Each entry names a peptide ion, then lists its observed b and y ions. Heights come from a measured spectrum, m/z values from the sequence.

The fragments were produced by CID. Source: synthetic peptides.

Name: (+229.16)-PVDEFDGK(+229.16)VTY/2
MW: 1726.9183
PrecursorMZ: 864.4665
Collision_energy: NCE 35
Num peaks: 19
398.742 7 y5++
426.291 9 b2
529.790 7 y7++
541.318 74 b3
670.361 14 b4
673.871 42 b8++
701.359 3 y10++
723.406 47 b9++
739.455 3 y4
773.930 32 b10++
796.477 100 y5
817.429 7 b5
911.504 7 y6
932.456 98 b6
989.478 3 b7
1058.572 13 y7
1187.615 61 y8
1302.641 13 y9
1401.710 3 y10

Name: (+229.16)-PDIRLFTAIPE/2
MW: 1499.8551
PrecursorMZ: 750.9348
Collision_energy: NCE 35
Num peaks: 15
245.113 13 y2
442.250 31 b2
486.297 2 b6++
536.821 6 b7++
555.334 4 b3
572.340 58 b8++
628.882 100 b9++
677.350 9 y6
711.435 3 b4
946.536 2 y8
971.588 1 b6
1059.620 32 y9
1072.635 2 b7
1143.672 12 b8
1256.756 39 b9

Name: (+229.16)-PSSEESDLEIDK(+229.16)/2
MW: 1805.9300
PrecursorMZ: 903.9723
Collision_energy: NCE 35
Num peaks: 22
376.276 11 y1
414.255 43 b2
491.303 3 y2
501.287 49 b3
589.311 5 y8++
604.387 8 y3
630.330 57 b4
653.832 5 y9++
697.348 5 y10++
733.429 84 y4
740.864 8 y11++
759.372 59 b5
846.404 32 b6
961.431 11 b7
1048.572 8 y7
1074.515 100 b8
1177.615 70 y8
1203.558 5 b9
1306.658 14 y9
1393.690 14 y10
1431.669 5 b11
1480.722 8 y11

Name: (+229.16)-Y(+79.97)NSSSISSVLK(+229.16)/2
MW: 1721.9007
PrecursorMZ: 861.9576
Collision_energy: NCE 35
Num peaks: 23
376.276 100 y1
473.200 15 b1
481.808 2 y7++
489.360 70 y2
525.324 2 y8++
568.840 1 y9++
587.243 21 b2
588.428 38 y3
674.275 10 b3
675.460 46 y4
761.307 11 b4
762.492 94 y5
848.339 9 b5
875.576 24 y6
961.423 14 b6
962.608 36 y7
1048.455 4 b7
1049.640 30 y8
1135.487 1 b8
1136.672 20 y9
1234.555 14 b9
1250.715 25 y10
1347.640 56 b10

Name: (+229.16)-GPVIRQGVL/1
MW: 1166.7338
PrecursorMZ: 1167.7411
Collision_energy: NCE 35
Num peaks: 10
384.244 3 b2
483.313 55 b3
572.352 16 y5
596.397 80 b4
685.436 13 y6
752.498 87 b5
880.557 21 b6
881.557 33 y8
937.578 24 b7
1036.646 100 b8

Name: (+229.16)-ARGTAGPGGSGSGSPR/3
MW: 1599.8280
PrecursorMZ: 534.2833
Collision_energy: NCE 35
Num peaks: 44
175.119 7 y1
229.158 3 b2++
272.172 9 y2
280.643 4 y6++
301.207 3 b1
308.192 9 b4++
324.159 3 y7++
343.711 9 b5++
359.204 4 y3
372.222 24 b6++
416.225 15 y4
420.748 21 b7++
429.707 43 y10++
449.259 28 b8++
457.308 8 b2
458.218 13 y11++
477.770 30 b9++
493.736 3 y12++
503.257 25 y5
514.330 8 b3
521.286 29 b10++
544.260 3 y13++
549.796 18 b11++
560.279 37 y6
572.771 3 y14++
593.312 24 b12++
615.378 5 b4
621.823 48 b13++
647.311 30 y7
650.821 14 y15++
665.339 100 b14++
686.415 25 b5
704.332 38 y8
713.865 29 b15++
743.436 22 b6
761.354 41 y9
840.489 2 b7
858.406 17 y10
897.510 4 b8
915.428 9 y11
954.532 1 b9
986.465 2 y12
1087.513 1 y13
1144.534 1 y14

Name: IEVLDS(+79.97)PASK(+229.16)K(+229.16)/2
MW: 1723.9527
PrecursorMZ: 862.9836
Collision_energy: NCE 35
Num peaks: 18
342.202 12 b3
376.276 23 y1
455.286 9 b4
570.313 2 b5
635.844 11 y7++
675.349 5 b10++
692.386 11 y8++
733.534 3 y2
737.312 2 b6
741.920 1 y9++
806.442 10 y10++
820.566 8 y3
834.365 40 b7
1155.654 3 y6
1270.681 100 y7
1349.692 7 b10
1383.765 30 y8
1482.833 3 y9

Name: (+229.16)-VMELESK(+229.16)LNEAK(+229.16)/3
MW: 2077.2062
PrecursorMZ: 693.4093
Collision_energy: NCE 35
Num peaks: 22
329.239 18 b1
376.276 16 y1
447.313 39 y2
460.279 10 b2
576.355 14 y3
580.874 10 y6++
589.322 29 b3
624.390 72 y7++
638.373 50 b7++
702.406 10 b4
745.453 44 y9++
751.936 36 b9++
803.482 23 y5
809.974 20 y10++
816.458 56 b10++
831.448 28 b5
851.976 22 b11++
875.495 100 y11++
918.480 5 b6
1247.772 3 y7
1275.738 2 b7
1376.815 1 y8

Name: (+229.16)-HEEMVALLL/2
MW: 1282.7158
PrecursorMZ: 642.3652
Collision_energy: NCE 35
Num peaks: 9
245.186 2 y2
428.215 5 b5++
463.734 52 b6++
520.276 100 b7++
576.818 60 b8++
756.355 1 b4
855.423 3 b5
926.460 7 b6
1039.544 10 b7

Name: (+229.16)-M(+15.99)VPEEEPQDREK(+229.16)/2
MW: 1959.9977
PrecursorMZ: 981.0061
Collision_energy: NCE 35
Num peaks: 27
376.276 6 y1
377.206 14 b1
476.274 14 b2
501.283 3 y6++
505.318 4 y2
565.804 2 y7++
661.419 100 y3
694.846 1 y9++
702.369 9 b4
728.851 3 b10++
743.373 22 y10++
776.446 6 y4
792.907 2 y11++
793.372 21 b11++
831.412 17 b5
904.505 16 y5
960.455 26 b6
1001.558 43 y6
1057.507 2 b7
1130.600 16 y7
1185.566 1 b8
1259.643 8 y8
1300.593 29 b9
1388.686 1 y9
1485.738 28 y10
1584.807 4 y11
1585.737 18 b11